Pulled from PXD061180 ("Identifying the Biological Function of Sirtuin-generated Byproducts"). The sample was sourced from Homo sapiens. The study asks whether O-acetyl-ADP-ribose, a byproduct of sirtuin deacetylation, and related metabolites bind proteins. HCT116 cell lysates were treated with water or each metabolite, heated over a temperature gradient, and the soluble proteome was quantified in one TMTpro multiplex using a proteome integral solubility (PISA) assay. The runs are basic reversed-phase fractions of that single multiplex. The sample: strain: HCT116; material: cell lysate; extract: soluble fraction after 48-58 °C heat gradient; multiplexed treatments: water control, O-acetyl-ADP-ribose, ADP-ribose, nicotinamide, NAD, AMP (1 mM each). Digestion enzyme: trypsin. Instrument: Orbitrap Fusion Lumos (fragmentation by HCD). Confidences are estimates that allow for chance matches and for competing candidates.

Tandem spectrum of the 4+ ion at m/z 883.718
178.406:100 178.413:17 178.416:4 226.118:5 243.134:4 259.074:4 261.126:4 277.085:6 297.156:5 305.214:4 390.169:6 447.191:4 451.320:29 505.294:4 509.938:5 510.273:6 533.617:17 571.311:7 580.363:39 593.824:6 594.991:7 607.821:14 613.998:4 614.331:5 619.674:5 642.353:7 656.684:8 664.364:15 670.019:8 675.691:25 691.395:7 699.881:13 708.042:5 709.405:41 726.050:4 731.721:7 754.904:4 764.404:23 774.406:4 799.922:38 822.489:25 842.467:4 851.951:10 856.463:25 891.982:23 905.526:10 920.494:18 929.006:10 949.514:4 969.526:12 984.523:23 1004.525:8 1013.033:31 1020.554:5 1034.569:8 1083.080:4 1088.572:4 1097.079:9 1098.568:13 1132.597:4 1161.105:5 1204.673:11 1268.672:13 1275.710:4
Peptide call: [TMTpro]-AEHHGLAGHLAEALAGQGPAAGLEM[Oxidation]LEEK[TMTpro] (firm)
Modifications: a TMTpro tag on the N-terminus, oxidation on M25 and a TMTpro tag on K29 | Formula: C141[13C]14H249N39[15N]4O48S | Calculated mass: 3530.8437 Da | Matched intensity: 78% | Backbone bonds with an ion: 24 of 28 | Source protein: Kinesin light chain 3 (KLC3, Q6P597) | Protein positions: 39-67 | Taxon: Homo sapiens | Precursor neutral mass: 3530.843 Da | Residues whose order the peaks leave open: A1-E2, H4-L6, G8-H9
Fragment assignments: GPA internal 226.118, LE internal 243.134, EM[Oxidation]-H2O internal 259.074, M[Oxidation]L internal 261.126, EM[Oxidation] internal 277.085, GPAA internal 297.156, cleaved tag 305.214, LEM[Oxidation] internal 390.169, GLEM[Oxidation] internal 447.191, y1 451.320, b2 505.294, b12 3+ 509.938, b12 3+ 13C 510.273, b13 3+ 533.617, b14 3+ 571.311, y2 580.363, b15 3+ 594.991, b9 2+ 607.821, b16 3+ 613.998, b16 3+ 13C 614.331, b3 642.353, b17 3+ 656.684, b10 2+ 664.364, b18 3+ 675.691, y3-H2O 691.395, b11 2+ 699.881, b19 3+ 708.042, y3 709.405, b20 3+ 731.721, b12 2+ 764.404, b22 3+ 774.406, b13 2+ 799.922, y4 822.489, b14 2+ 856.463, b15 2+ 891.982, y5-CH4SO 905.526, b16 2+ 920.494, b6 949.514, y5 969.526, b17 2+ 984.523, b18-NH3 2+ 1004.525, b18 2+ 1013.033, b7 1020.554, y6-CH4SO 1034.569, b20-NH3 2+ 1088.572, b20 2+ 1097.079, y6 1098.568, b21 2+ 1132.597, b22 2+ 1161.105, y8-CH4SO 1204.673, y8 1268.672, y9-CH4SO 1275.710